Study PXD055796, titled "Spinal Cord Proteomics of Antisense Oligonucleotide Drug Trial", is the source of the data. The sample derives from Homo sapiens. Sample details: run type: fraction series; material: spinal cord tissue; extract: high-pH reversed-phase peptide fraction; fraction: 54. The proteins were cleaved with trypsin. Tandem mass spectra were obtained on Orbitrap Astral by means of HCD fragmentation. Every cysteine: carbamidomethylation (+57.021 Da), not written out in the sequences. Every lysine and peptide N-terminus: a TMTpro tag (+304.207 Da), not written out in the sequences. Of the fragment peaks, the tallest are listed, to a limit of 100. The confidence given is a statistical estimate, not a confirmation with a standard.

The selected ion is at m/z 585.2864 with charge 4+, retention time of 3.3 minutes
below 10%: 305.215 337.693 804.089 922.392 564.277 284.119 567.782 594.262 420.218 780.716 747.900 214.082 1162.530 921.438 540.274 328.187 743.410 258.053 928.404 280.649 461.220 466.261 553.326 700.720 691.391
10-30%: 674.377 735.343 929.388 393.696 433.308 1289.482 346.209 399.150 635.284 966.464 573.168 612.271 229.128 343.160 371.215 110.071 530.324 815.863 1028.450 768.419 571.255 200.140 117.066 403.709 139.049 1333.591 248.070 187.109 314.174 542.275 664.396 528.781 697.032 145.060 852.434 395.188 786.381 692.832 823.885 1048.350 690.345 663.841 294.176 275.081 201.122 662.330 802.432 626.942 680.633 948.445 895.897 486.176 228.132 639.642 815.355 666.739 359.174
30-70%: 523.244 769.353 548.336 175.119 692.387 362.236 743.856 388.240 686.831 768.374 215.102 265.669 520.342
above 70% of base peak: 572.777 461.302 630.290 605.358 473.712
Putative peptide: GVSGSCNIDVVCPEGDGRR - 0.99
Monoisotopic mass: 2337.1126 Da | Precursor mass error: +1.7 ppm | Bond coverage: 15 of 18 | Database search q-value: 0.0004 | Source protein: Protease 1 (P15636) | Order taken from the database: P13-E14, G15-D16, G17-R18
Marked peaks:
y10 2+: 572.777
b2: 461.302
y11 2+: 630.290
b4: 605.358
y8 2+: 473.712
y9 2+: 523.244
y7-NH3: 769.353
b3: 548.336
y1: 175.119
b5: 692.387
b1: 362.236
y13 2+: 743.856
y3: 388.240
y12 2+: 686.831
y7-H2O: 768.374
internal DV: 215.102
a3: 520.342
b5-H2O: 674.377
y13-NH3 2+: 735.343
y8-NH3: 929.388
y7 2+: 393.696
a2: 433.308
internal PEGD: 399.150
b7: 966.464
internal PEGDGR: 612.271
internal NID: 343.160
y3-NH3: 371.215
b3-H2O: 530.324
y9-NH3: 1028.450
internal NI-CO: 200.140
internal SG-CO: 117.066
internal SC: 248.070
internal VS: 187.109
y5-H2O: 542.275
a5: 664.396
internal SG: 145.060
y7: 786.381
internal CN: 275.081
b7-H2O: 948.445
y16 2+: 895.897
internal NI: 228.132
y14-NH3 2+: 815.355
internal VVC: 359.174
tag ion: 305.215
internal IDV: 328.187
y8-H2O: 928.404
y5 2+: 280.649